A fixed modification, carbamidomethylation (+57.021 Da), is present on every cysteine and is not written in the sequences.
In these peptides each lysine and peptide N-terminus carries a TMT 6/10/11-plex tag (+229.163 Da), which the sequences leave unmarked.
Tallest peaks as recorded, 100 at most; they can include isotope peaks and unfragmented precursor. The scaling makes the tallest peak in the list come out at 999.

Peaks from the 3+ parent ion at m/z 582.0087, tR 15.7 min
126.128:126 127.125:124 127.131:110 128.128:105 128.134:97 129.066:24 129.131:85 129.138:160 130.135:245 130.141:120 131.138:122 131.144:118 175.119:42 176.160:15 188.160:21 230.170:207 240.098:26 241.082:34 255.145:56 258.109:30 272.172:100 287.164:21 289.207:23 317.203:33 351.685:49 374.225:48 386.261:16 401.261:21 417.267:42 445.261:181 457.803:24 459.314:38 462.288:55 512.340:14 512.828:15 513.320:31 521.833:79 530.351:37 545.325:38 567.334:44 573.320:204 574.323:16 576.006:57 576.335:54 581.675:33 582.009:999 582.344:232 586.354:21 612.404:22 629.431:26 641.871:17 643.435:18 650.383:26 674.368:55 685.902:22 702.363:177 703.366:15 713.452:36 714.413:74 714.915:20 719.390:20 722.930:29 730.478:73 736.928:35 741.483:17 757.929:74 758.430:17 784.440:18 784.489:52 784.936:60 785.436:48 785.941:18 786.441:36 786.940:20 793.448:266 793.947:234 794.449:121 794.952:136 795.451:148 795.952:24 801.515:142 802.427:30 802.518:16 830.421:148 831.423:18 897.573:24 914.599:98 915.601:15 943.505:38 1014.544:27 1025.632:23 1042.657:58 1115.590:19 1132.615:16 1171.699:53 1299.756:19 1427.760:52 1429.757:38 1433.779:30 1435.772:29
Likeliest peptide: SGAQEQLATKPR (confidence 99%)
PTMs: only the fixed ones; Molecular formula: C69[13C]8H132N20[15N]2O23; Calculated monoisotopic mass: 1743.0045 Da; Explained intensity: 76%; Cleavages seen: 11 of 11; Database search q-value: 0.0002; From protein: Gap junction gamma-2 protein (Gjc2, Q80XF7); Residues: 410-421; Taxon: Rattus norvegicus; Stretches of unproven order: none
Fragment matches: 126.128 -> reporter, 127.125 -> reporter, 127.131 -> reporter, 128.128 -> reporter, 128.134 -> reporter, 129.066 -> internal-GA, 129.131 -> reporter, 129.138 -> reporter, 130.135 -> reporter, 130.141 -> reporter, 131.138 -> reporter, 131.144 -> reporter, 175.119 -> y1, 230.170 -> cleaved tag, 240.098 -> internal-QE-H2O, 255.145 -> y2-NH3, 258.109 -> internal-QE, 272.172 -> y2, 289.207 -> a1, 317.203 -> b1, 374.225 -> b2, 401.261 -> y5²⁺, 417.267 -> a3, 445.261 -> b3, 457.803 -> y6²⁺, 459.314 -> internal-TK, 512.340 -> internal-ATK-H2O, 512.828 -> y7-H2O²⁺, 513.320 -> y7-NH3²⁺, 521.833 -> y7²⁺, 530.351 -> internal-ATK, 545.325 -> a4, 573.320 -> b4, 574.323 -> b4 isotope, 576.006 -> precursor-H2O³⁺, 576.335 -> precursor-H2O³⁺ isotope, 582.009 -> precursor³⁺, 582.344 -> precursor³⁺ isotope, 586.354 -> y8²⁺, 612.404 -> y3-NH3, 629.431 -> y3, 641.871 -> y9-NH3²⁺, 643.435 -> internal-LATK, 650.383 -> y9²⁺, 674.368 -> a5, 685.902 -> y10²⁺, 702.363 -> b5, 703.366 -> b5 isotope, 713.452 -> y4-NH3, 714.413 -> y11²⁺, 714.915 -> y11²⁺ isotope, 730.478 -> y4, 736.928 -> b10²⁺, 784.489 -> y5-NH3, 801.515 -> y5, 802.427 -> a6, 802.518 -> y5 isotope, 830.421 -> b6, 831.423 -> b6 isotope, 897.573 -> y6-NH3, 914.599 -> y6, 915.601 -> y6 isotope, 943.505 -> b7, 1014.544 -> b8, 1025.632 -> y7-NH3, 1042.657 -> y7, 1115.590 -> b9, 1171.699 -> y8, 1299.756 -> y9

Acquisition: The sample derives from Rattus norvegicus. Protein cleavage by trypsin. Acquisition details: instrument Orbitrap Fusion, fragmentation HCD.